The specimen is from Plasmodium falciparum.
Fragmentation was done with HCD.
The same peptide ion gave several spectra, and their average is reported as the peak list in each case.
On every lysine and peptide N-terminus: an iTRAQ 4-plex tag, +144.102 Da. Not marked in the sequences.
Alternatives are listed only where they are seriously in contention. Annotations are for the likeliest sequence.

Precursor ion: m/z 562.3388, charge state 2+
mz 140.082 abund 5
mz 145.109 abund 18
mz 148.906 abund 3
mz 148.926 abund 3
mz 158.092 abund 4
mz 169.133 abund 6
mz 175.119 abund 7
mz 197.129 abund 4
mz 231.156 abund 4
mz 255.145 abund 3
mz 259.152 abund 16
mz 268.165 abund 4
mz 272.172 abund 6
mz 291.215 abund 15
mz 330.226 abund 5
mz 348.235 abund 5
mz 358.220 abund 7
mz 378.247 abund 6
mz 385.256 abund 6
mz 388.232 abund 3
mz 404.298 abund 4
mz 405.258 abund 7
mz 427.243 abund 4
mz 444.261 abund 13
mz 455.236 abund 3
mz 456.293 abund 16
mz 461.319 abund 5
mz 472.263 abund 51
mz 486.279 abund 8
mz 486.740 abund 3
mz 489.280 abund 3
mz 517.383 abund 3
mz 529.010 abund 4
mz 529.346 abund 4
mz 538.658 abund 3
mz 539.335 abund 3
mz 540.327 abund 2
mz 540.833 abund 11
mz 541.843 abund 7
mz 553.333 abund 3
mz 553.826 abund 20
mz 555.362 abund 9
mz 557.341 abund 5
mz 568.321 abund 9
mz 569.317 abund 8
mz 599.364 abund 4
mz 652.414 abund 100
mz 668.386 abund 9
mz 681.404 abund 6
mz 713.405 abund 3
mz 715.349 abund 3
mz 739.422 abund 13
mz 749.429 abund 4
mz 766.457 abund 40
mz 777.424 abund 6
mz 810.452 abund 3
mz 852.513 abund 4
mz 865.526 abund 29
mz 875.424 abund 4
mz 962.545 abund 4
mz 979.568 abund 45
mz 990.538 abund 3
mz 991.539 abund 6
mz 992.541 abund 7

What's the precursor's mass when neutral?
The m/z less the proton mass (1.00728), all multiplied by 2, is 1122.663 Da.

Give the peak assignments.
145.109 = intact tag, 158.092 = y1-NH3, 169.133 = PV-CO internal, 175.119 = y1, 197.129 = PV internal, 231.156 = a1, 255.145 = y2-NH3, 259.152 = b1, 268.165 = PVA internal, 272.172 = y2, 330.226 = a2, 358.220 = b2, 385.256 = y3, 455.236 = b3-NH3, 456.293 = y4, 472.263 = b3, 553.333 = parent-H2O²⁺, 553.826 = parent-NH3²⁺, 555.362 = y5, 569.317 = b4, 652.414 = y6, 668.386 = b5, 739.422 = b6, 749.429 = y7-NH3, 766.457 = y7, 852.513 = b7, 865.526 = y8

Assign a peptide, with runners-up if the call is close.
NVNPVALPR (secure)